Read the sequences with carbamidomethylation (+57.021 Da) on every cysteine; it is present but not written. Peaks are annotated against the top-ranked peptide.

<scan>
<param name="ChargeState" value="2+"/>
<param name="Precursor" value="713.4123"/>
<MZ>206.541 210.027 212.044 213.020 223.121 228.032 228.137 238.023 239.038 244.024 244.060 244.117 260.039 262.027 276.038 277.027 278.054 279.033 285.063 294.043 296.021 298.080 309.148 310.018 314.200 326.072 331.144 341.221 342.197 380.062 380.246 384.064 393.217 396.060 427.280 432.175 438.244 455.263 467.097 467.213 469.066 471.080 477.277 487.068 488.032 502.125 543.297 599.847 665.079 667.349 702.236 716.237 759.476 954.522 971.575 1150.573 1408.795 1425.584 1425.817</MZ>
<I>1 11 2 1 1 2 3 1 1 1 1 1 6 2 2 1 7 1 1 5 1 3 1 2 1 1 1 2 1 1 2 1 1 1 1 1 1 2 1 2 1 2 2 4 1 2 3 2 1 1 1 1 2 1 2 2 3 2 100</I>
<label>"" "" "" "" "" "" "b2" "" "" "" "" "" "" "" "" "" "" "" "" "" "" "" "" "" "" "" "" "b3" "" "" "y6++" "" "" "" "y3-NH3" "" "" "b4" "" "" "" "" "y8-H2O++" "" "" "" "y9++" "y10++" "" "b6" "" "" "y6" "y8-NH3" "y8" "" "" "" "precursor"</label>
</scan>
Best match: LNINPDTITIRR (fairly confident, 90%)
Monoisotopic mass: 1424.8100 Da
Mass error: +0.1 ppm
Explained intensity: 57%
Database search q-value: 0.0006
Source protein: C-1-tetrahydrofolate synthase, mitochondrial (MIS1, P09440)
Taxon: Saccharomyces cerevisiae

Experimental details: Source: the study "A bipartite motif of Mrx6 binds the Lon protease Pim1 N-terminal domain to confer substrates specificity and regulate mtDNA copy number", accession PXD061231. The sample under study is from Saccharomyces cerevisiae. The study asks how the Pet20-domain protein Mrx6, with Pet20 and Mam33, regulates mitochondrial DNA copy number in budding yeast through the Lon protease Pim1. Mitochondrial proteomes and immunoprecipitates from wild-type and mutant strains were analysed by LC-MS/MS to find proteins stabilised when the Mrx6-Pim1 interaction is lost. Recorded for this sample: material: mitochondria. Digestion enzyme: trypsin. Instrument: impact II. Where isotope peaks gave a fragment's charge, it was converted to its singly charged m/z.